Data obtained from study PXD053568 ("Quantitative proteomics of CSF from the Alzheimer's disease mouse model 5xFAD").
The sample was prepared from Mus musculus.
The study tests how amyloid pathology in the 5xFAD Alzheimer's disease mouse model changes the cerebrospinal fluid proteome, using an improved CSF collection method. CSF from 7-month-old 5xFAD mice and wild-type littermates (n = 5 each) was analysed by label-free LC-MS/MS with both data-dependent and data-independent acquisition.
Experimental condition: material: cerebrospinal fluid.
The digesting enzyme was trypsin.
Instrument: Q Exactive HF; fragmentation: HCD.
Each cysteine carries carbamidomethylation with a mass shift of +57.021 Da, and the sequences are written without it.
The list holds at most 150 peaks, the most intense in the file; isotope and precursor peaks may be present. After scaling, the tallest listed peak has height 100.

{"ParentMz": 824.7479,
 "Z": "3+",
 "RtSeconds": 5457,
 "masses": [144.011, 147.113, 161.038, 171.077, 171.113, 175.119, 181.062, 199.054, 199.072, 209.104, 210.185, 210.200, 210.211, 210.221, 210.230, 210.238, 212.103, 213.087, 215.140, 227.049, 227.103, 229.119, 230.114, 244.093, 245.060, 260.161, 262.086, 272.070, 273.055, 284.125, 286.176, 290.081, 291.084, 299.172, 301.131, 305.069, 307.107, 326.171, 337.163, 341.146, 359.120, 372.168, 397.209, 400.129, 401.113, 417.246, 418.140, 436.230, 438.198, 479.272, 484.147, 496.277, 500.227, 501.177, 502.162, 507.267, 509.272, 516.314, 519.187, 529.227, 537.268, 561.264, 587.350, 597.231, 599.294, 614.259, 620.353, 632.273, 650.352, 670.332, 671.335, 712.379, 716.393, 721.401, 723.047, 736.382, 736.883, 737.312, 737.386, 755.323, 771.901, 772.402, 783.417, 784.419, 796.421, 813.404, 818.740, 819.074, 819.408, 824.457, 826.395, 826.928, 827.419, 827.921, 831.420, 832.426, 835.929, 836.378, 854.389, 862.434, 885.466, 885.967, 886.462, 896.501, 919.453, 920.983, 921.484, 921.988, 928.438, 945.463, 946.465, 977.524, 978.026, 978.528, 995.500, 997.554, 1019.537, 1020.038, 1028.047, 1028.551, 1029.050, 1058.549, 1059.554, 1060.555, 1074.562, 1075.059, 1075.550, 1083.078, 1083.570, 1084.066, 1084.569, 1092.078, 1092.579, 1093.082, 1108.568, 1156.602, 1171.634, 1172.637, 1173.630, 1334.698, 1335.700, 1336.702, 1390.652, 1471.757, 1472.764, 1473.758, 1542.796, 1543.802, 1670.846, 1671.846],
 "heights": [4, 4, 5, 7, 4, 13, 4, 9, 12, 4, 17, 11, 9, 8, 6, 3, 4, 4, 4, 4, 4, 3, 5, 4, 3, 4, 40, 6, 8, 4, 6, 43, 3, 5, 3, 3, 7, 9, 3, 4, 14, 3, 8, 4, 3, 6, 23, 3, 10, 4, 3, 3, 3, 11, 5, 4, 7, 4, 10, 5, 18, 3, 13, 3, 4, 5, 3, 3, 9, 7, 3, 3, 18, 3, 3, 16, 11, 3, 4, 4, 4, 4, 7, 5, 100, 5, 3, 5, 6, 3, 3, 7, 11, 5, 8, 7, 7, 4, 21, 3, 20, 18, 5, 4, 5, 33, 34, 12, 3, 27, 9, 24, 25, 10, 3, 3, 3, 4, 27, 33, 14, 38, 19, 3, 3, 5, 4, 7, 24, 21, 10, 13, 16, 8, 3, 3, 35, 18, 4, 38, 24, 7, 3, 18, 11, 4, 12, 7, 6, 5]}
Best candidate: CEQTLAVQAHYILNDEAVLER (high, 99%)
PTMs: only the fixed ones; Elemental formula: C106H170N30O36S; Mass error: +4.2 ppm; Intensity explained: 69%; Source protein: Alpha-2-macroglobulin-P (A2m, Q6GQT1); Location: 476-496; Species: Mus musculus; Precursor neutral mass: 2471.222 Da
Peak annotations:
int(AV): 171.11
y1: 175.12
int(AH): 209.10
int(QT-18): 212.10
int(TL): 215.14
int(QT): 230.11
a2: 262.09
b2-18: 272.07
int(TLA): 286.18
b2: 290.08
b2+i: 291.08
int(AVQ): 299.17
int(HY): 301.13
int(QAH): 337.16
int(NDE): 359.12
int(AHY): 372.17
b3-18: 400.13
b3-17: 401.11
y3: 417.25
b3: 418.14
int(VQAH): 436.23
int(QAHY): 500.23
b4-18: 501.18
b4-17: 502.16
y4: 516.31
b4: 519.19
y5: 587.35
b5-18: 614.26
b5: 632.27
y6: 716.39
y12^2: 736.38
y12^2+i: 736.88
y12^2+2i: 737.39
y13^2: 771.90
y13^2+i: 772.40
y7-18: 813.40
precursor-18^3: 818.74
precursor-17^3: 819.07
precursor-17^3+i: 819.41
y14-18^2: 826.93
y14-17^2: 827.42
y14-17^2+i: 827.92
y7: 831.42
y7+i: 832.43
y14^2: 835.93
y15^2: 885.47
y15^2+i: 885.97
y15^2+2i: 886.46
y16^2: 920.98
y16^2+i: 921.48
y16^2+2i: 921.99
y8-17: 928.44
y8: 945.46
y8+i: 946.47
y17^2: 977.52
y17^2+i: 978.03
y17^2+2i: 978.53
y18-17^2: 1019.54
y18-17^2+i: 1020.04
y18^2: 1028.05
y18^2+i: 1028.55
y18^2+2i: 1029.05
y9: 1058.55
y9+i: 1059.55
y9+2i: 1060.56
y19-18^2: 1083.08
y19-17^2: 1083.57
y19-17^2+i: 1084.07
y19-17^2+2i: 1084.57
y19^2: 1092.08
y19^2+i: 1092.58
y19^2+2i: 1093.08
y20^2: 1156.60
y10: 1171.63
y10+i: 1172.64
y11: 1334.70
y11+i: 1335.70
y11+2i: 1336.70
y12: 1471.76
y12+i: 1472.76
y12+2i: 1473.76
y13: 1542.80
y13+i: 1543.80
y14: 1670.85
y14+i: 1671.85